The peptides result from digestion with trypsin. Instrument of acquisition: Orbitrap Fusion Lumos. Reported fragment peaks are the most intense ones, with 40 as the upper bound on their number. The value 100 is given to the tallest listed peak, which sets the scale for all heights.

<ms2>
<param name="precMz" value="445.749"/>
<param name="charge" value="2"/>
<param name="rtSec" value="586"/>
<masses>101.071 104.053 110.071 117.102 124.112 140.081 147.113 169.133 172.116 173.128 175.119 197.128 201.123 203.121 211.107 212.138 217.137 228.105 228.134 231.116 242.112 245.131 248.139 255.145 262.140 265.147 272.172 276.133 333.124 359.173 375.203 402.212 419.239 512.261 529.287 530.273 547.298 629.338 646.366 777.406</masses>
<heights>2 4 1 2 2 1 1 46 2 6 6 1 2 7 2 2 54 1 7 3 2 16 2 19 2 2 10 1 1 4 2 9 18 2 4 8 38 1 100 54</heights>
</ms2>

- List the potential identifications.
  IMVQFPR (high)

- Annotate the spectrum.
  101.071 → Q immonium
104.053 → M immonium
175.119 → y1
203.121 → MV-CO internal
217.137 → a2
228.134 → VQ internal
231.116 → MV internal
245.131 → b2
248.139 → QF-CO internal
255.145 → y2-NH3
272.172 → y2
276.133 → QF internal
359.173 → MVQ internal
375.203 → VQF internal
402.212 → y3-NH3
419.239 → y3
529.287 → y4-H2O
530.273 → y4-NH3
547.298 → y4
629.338 → y5-NH3
646.366 → y5
777.406 → y6

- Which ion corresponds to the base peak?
  m/z 646.366 is y5: the last 5 residues (VQFPR), charge 1+.

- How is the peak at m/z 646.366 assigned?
  The peak at m/z 646.366 is the ion y5, which here means the last 5 residues (VQFPR), charge 1+.

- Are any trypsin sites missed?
  Zero missed sites.

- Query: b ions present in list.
  b2.